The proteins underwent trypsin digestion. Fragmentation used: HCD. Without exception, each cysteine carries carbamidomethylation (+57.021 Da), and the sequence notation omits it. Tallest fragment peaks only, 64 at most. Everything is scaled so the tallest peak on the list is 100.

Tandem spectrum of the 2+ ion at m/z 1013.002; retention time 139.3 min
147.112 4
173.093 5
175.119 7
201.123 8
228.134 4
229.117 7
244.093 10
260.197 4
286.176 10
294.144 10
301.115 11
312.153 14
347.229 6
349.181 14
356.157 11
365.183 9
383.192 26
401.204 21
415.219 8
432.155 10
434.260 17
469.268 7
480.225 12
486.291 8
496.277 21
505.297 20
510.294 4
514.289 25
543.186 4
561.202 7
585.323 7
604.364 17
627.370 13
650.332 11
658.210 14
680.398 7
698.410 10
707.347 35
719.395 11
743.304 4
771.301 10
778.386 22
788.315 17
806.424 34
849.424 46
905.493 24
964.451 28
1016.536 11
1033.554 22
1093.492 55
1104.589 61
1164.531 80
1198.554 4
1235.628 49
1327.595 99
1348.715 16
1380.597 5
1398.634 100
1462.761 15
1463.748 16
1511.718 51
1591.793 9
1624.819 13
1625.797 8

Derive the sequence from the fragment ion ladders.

Precursor: m/z 1013.002; charge: 2+; neutral mass: 2023.989 Da.

y series, reading in from the C-terminus, initial value water plus a proton (19.018):
y1 175.119: +156.101 = R
y3 349.181: +174.062 = a gap consistent with S + S
y4 480.225: +131.044 = M
y6 650.332: +170.107 = a gap that could be A + V, or G + L/I
y7 707.347: +57.015 = G
y8 778.386: +71.039 = A
y9 849.424: +71.038 = A
y10 964.451: +115.027 = D
y11 1093.492: +129.041 = E
y12 1164.531: +71.039 = A
y13 1327.595: +163.064 = Y
y14 1398.634: +71.039 = A
y15 1511.718: +113.084 = L/I
y16 1624.819: +113.101 = L/I
The last y ion falls 400.18 short of MH+, which corresponds to an unread stretch

The b series goes from the N-terminus, and its starting value is a proton (1.007):
b2 229.117: +228.110 = a gap that could be D + L/I, or E + V, or M + P
b4 401.204: +172.087 = a gap that could be A + T
b5 514.289: +113.085 = L/I
b6 627.370: +113.081 = L/I
b7 698.410: +71.040 = A

Combined: (228.110 Da)(172.087 Da)LLAYAEDAAG(170.107 Da)M(174.062 Da)R. These steps give only the mass of each gap. Each L may be isoleucine.

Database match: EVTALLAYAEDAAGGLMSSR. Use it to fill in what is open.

EV weighs 228.111, for the gap of 228.110.
TA weighs 172.085, for the gap of 172.087.
GL weighs 170.106, for the gap of 170.107.
SS weighs 174.064, for the gap of 174.062.
Peptide mass: 2023.988 Da (calculated).

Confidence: 0.99
Ion assignments: 173.093 -> internal TA, 175.119 -> y1, 201.123 -> a2, 228.134 -> internal GGL, 229.117 -> b2, 286.176 -> internal TAL, 312.153 -> b3-18, 349.181 -> y3, 383.192 -> b4-18, 401.204 -> b4, 480.225 -> y4, 486.291 -> a5, 496.277 -> b5-18, 514.289 -> b5, 627.370 -> b6, 650.332 -> y6, 680.398 -> b7-18, 698.410 -> b7, 707.347 -> y7, 778.386 -> y8, 849.424 -> y9, 964.451 -> y10, 1093.492 -> y11, 1164.531 -> y12, 1327.595 -> y13, 1398.634 -> y14, 1511.718 -> y15, 1624.819 -> y16
Likely interfering peptide: DGAGMENLMAQVSDVASSLK (2+), giving 147.112 -> y1, 244.093 -> b3, 260.197 -> y2, 301.115 -> b4, 347.229 -> y3, 432.155 -> b5, 434.260 -> y4, 505.297 -> y5, 604.364 -> y6, 719.395 -> y7, 806.424 -> y8, 905.493 -> y9, 1033.554 -> y10, 1104.589 -> y11, 1235.628 -> y12, 1348.715 -> y13, 1462.761 -> y14, 1591.793 -> y15